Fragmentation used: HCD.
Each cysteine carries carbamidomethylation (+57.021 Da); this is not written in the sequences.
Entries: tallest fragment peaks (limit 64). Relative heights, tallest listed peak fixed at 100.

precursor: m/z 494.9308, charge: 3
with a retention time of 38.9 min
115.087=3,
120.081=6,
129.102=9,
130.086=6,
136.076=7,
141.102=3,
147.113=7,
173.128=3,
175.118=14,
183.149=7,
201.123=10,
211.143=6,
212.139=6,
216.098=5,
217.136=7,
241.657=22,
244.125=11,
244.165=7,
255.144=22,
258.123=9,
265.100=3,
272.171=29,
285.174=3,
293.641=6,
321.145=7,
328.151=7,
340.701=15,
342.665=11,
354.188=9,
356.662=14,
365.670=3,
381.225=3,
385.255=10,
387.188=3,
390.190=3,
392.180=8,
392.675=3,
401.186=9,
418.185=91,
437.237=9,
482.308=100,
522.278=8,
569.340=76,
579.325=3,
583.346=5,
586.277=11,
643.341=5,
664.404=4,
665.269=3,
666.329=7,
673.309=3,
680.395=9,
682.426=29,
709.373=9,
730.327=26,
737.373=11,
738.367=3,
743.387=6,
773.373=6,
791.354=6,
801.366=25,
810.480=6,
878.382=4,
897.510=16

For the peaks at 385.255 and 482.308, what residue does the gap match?
It works out to 97.053, which fits proline (P) (residue mass 97.053).

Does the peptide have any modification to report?
Yes, modified as follows: oxidation on M2.

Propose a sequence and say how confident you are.
RM[Oxidation]NPASGALSPLPR (prob. 99%)

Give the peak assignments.
482.308 (y4), 418.185 (b3), 569.340 (y5), 272.171 (y2), 682.426 (y6), 730.327 (b7), 801.366 (b8), 255.144 (y2-NH3), 241.657 (y4++), 897.510 (y9), 356.662 (b7-H2O++), 175.118 (y1), 586.277 (b5), 385.255 (y3), 201.123 (int LS), 354.188 (b3-CH4SO), 401.186 (b8++), 258.123 (b4++), 392.180 (b8-H2O++), 522.278 (b5-CH4SO), 666.329 (b7-CH4SO), 328.151 (b6-H2O++), 183.149 (int PL-CO), 810.480 (y8), 211.143 (int PL), 773.373 (a8), 293.641 (b5++), 216.098 (int ASG), 173.128 (int LS-CO), 392.675 (b8-NH3++), 285.174 (y5++), 365.670 (b7++), 390.190 (a3), 673.309 (b6)

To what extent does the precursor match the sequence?
m/z calculated: 494.9330. Resulting error: -4.5 ppm.

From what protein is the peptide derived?
AMMECR1-like protein (AMMECR1L, Q6DCA0), residues 78 to 91.